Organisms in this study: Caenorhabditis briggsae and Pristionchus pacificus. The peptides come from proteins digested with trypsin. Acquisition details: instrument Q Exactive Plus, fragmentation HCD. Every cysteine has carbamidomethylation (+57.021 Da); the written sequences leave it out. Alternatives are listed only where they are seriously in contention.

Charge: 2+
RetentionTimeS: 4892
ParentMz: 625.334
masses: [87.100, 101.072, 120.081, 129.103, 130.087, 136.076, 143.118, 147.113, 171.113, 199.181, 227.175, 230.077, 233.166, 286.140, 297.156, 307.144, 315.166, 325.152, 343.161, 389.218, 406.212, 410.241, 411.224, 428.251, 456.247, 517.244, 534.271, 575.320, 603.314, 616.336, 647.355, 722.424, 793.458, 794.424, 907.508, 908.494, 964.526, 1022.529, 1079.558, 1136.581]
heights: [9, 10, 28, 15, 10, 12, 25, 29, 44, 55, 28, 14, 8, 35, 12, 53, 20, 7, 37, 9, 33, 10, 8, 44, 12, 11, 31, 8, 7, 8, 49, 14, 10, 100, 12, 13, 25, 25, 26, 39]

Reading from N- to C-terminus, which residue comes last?
K (lysine).

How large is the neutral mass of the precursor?
1248.653 Da, obtained as 2 × (m/z − 1.00728).

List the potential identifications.
LGDGLFLQVCK
Confidence: 99%

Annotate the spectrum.
101.072: Q immonium; 120.081: F immonium; 129.103: y1-H2O+; 130.087: y1-NH3+; 143.118: a2+; 147.113: y1+; 171.113: b2+; 230.077: internal GDG; 286.140: b3+; 307.144: y2+; 315.166: a4+; 325.152: b4-H2O+; 343.161: b4+; 389.218: internal FLQ; 406.212: y3+; 428.251: a5+; 456.247: b5+; 517.244: y4-NH3+; 534.271: y4+; 575.320: a6+; 603.314: b6+; 647.355: y5+; 794.424: y6+; 907.508: y7+; 964.526: y8+; 1079.558: y9+; 1136.581: y10+

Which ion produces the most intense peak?
Assignment for m/z 794.424: y6+, i.e. the last 6 residues (FLQVCK), charge 1+.

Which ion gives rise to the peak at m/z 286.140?
The peak at m/z 286.140 is b3+: the first 3 residues (LGD), charge 1+.